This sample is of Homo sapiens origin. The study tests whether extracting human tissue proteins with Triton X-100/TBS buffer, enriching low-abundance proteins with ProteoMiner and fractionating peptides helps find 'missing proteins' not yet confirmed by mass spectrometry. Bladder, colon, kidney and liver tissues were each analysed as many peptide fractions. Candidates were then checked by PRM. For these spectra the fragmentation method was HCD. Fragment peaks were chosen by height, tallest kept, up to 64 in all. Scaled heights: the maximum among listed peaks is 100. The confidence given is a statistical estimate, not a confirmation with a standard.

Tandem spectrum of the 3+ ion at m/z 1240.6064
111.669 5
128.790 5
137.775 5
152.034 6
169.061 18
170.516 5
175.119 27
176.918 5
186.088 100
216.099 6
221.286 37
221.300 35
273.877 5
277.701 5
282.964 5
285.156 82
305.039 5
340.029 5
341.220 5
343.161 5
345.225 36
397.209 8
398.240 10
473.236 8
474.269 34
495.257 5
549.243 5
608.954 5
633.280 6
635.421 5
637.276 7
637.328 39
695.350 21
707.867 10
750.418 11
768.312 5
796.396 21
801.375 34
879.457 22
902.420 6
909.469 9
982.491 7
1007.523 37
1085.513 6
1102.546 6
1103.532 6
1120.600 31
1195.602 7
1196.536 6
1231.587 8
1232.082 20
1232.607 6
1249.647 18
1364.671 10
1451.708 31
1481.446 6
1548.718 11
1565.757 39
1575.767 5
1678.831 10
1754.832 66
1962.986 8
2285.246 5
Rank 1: NSVQFSNHTGYAHWKGQVLNSDELQELYEGLR [fairly high, 90%]
Mass error: +5.6 ppm
Intensity explained: 46%
Source protein: Pyridoxal kinase (PDXK, O00764)
Measured neutral mass: 3718.797 Da
Stretches of unproven order: N1-K15, G16-V18, G30-L31
Annotated peaks:
- y1, 175.119
- int(GQV), 285.156
- int(QVL), 341.220
- y3, 345.225
- int(GQVL), 398.240
- y4, 474.269
- y8-H2O^2, 495.257
- y5, 637.328
- y6, 750.418
- y7, 879.457
- y8, 1007.523
- y9, 1120.600
- y10-NH3, 1232.607
- y10, 1249.647
- y11, 1364.671
- y12, 1451.708
- y13-NH3, 1548.718
- y13, 1565.757
- y14, 1678.831
- y17, 1962.986